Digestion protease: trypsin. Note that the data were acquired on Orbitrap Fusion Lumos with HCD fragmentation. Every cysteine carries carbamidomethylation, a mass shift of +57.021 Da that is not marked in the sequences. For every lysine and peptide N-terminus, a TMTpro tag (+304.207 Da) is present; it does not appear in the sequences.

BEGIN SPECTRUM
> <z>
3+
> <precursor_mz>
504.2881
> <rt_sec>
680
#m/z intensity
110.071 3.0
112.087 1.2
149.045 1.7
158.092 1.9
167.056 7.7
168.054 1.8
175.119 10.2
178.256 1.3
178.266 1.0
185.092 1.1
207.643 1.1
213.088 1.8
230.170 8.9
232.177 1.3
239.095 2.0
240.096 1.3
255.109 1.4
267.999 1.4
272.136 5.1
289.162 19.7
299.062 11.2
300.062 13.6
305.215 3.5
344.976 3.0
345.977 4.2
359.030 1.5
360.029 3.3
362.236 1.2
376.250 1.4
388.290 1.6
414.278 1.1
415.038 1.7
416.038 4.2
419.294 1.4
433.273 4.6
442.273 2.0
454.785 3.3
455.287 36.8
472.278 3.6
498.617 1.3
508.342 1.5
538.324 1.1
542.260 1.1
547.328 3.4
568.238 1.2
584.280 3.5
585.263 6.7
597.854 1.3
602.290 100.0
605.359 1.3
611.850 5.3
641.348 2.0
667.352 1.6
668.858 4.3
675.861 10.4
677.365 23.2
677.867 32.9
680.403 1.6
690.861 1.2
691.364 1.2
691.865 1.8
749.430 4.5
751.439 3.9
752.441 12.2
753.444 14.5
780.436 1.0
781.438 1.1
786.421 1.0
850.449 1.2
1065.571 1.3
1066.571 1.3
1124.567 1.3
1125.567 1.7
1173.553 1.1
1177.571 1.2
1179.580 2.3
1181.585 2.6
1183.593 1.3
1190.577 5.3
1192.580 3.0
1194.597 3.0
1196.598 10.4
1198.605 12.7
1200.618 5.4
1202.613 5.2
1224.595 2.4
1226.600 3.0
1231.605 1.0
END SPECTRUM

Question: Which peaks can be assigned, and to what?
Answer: 112.087 -> imm R-NH3; 158.092 -> y(1)-NH3; 175.119 -> y(1); 272.136 -> y(2)-NH3; 289.162 -> y(2); 305.215 -> cleaved tag; 362.236 -> b(1); 455.287 -> b(3) 2+; 498.617 -> precursor-NH3 3+; 538.324 -> b(5)-H2O 2+; 547.328 -> b(5) 2+; 584.280 -> y(5)-H2O; 585.263 -> y(5)-NH3; 602.290 -> y(5); 611.850 -> b(6) 2+

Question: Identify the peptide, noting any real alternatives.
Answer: GKDPSENR (almost certain)

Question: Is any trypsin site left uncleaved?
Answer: Missed sites: 1, after K2.